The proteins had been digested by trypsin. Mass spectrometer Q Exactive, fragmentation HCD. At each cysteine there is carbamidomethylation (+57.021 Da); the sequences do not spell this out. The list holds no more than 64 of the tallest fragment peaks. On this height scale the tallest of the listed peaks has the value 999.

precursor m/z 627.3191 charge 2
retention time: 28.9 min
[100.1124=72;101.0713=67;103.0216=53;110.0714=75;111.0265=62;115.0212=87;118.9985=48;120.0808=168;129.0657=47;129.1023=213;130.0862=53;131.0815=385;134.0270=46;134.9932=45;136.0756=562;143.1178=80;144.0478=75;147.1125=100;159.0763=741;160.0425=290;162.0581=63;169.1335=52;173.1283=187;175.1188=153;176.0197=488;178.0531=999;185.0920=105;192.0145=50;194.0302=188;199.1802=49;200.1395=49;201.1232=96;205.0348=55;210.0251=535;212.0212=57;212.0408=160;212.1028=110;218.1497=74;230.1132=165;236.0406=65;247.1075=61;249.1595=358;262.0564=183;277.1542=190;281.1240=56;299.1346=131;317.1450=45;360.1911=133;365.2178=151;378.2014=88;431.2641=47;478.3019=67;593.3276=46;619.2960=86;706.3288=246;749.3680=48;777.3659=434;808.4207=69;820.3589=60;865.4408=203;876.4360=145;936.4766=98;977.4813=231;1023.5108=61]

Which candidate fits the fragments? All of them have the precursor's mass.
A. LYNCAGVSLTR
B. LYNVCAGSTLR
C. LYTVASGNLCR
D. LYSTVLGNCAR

Option C. Matched fragment ions of the b and y series: 3 for A, 3 for B, 8 for C and 3 for D.

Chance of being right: 0.98
Explained peaks:
m/z 175.1188: y1
m/z 619.2960: y5
m/z 706.3288: y6
m/z 777.3659: y7
m/z 876.4360: y8
m/z 977.4813: y9
m/z 277.1542: b2
m/z 378.2014: b3
m/z 360.1911: b3-H2O
m/z 249.1595: a2
m/z 136.0756: imm. Y